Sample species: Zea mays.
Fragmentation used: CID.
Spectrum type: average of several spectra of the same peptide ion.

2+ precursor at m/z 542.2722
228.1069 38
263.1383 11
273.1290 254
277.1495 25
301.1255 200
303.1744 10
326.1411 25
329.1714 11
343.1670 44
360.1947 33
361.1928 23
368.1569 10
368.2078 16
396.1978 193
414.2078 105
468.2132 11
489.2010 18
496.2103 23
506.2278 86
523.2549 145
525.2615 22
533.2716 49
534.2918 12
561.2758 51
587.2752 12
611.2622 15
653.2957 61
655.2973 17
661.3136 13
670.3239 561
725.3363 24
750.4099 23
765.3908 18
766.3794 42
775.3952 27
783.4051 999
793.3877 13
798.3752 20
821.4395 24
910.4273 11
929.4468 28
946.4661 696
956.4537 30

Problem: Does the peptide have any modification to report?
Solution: None to report.

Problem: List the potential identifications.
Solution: HYIFYGQR (confidence 99%)

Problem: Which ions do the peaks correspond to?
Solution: 273.13 [a2] | 277.15 [int YI] | 301.13 [b2] | 303.17 [y2] | 343.17 [y3-NH3] | 360.19 [y3] | 368.16 [int FYG] | 396.20 [b3-H2O] | 414.21 [b3] | 496.21 [int FYGQ] | 506.23 [y4-NH3] | 523.25 [y4] | 561.28 [b4] | 587.28 [int YIFY] | 653.30 [y5-NH3] | 670.32 [y5] | 766.38 [y6-NH3] | 783.41 [y6] | 929.45 [y7-NH3] | 946.47 [y7]

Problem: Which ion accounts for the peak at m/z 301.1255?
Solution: Assignment for m/z 301.1255: b2, i.e. the first 2 residues (HY), charge 1+.

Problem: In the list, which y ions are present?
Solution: y2, y3, y4, y5, y6 and y7.